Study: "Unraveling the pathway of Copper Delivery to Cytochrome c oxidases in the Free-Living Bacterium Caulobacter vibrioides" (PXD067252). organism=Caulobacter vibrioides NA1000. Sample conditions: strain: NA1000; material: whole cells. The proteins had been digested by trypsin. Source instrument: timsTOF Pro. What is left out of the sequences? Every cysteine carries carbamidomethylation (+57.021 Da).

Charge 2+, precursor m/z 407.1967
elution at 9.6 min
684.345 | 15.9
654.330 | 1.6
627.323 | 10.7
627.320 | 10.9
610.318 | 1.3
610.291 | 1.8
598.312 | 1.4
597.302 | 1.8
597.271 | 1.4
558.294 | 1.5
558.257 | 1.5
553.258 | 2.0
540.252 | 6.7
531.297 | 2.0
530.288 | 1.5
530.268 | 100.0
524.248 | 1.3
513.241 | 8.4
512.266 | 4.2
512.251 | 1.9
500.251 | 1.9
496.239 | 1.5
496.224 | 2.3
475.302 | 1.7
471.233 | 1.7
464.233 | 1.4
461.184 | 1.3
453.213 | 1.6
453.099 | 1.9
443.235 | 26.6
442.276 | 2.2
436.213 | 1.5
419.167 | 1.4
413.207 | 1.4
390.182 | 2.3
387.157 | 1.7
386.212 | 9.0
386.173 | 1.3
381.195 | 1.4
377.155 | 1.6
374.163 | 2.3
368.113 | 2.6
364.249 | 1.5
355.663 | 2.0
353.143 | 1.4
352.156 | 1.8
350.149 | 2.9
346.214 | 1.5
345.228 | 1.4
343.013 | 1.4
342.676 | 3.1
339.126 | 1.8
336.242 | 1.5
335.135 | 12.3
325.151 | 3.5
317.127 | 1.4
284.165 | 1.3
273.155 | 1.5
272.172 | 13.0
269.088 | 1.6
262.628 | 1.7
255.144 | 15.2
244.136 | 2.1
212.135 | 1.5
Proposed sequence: EGPSGNPR (99%)
Formula: C32H52N12O13; Precursor mass error: +1.4 ppm; Bonds covered: 6 of 7; Organism: Caulobacter vibrioides; Measured neutral mass: 812.379 Da; Residues the ladder does not order: P7-R8
Peak identities: y2-17 255.144, y2 272.172, y7^2 342.676, b4-18 353.143, y3 386.212, y4 443.235, y5-17 513.241, y5 530.268, y6-17 610.291, y6 627.320, y7 684.345